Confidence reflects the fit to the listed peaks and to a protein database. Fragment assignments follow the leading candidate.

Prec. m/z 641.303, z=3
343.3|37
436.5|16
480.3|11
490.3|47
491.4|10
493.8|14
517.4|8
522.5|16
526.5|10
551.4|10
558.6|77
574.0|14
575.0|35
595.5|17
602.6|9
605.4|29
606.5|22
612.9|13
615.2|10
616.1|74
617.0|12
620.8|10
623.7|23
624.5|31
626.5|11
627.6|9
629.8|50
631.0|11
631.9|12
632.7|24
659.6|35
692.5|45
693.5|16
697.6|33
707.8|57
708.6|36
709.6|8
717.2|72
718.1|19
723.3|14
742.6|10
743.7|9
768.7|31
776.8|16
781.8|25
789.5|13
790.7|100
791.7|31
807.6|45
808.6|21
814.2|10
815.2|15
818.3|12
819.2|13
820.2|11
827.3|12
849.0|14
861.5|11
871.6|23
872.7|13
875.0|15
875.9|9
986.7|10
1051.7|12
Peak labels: 343.3: y3 +PAR; 490.3: y4 +F; 605.4: y5 +D; 692.5: y6 +S; 807.6: y7 +D; 1051.7: y9 +DE; 526.5: y9^2; 827.3: y14^2; 595.5: b5; 742.6: b6 +F; 871.6: b7 +E; 436.5: b7^2; 986.7: b8 +D; 558.6: b9^2 +E; 616.1: b10^2 +D; 659.6: b11^2 +S; 717.2: b12^2 +D; 790.7: b13^2 +F; 789.5: y7-H2O; 491.4: y4 iso1; 693.5: y6 iso1; 808.6: y7 iso1; 872.7: b7 iso1
Possible sequences:
  LRPVEFEDEDSDFPAR - 0.99
Formula: C84H124N22O30 | Calculated monoisotopic mass: 1920.8854 Da | Share of listed intensity explained: 50% | Bond coverage: 10 of 15 | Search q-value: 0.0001 | Observed mass: 1920.887 Da

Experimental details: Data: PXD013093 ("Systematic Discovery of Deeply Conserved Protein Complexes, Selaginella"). The analysed material came from Selaginella moellendorffii. Native extract in Tris/NaCl/NP40 buffer; SEC or triple-column ion exchange (PolyWax, PolyWax, PolyCAT) HPLC fractionation; SP3 or ultrafiltration buffer exchange, reduction/alkylation, trypsin digest, C18 desalting; 75 min data-dependent LC-MS/MS on Orbitrap Fusion/Lumos. The digesting enzyme was trypsin. The experiment used Orbitrap Fusion Lumos as its mass spectrometer. Low-resolution MS/MS; allow 0.5 m/z on fragment masses.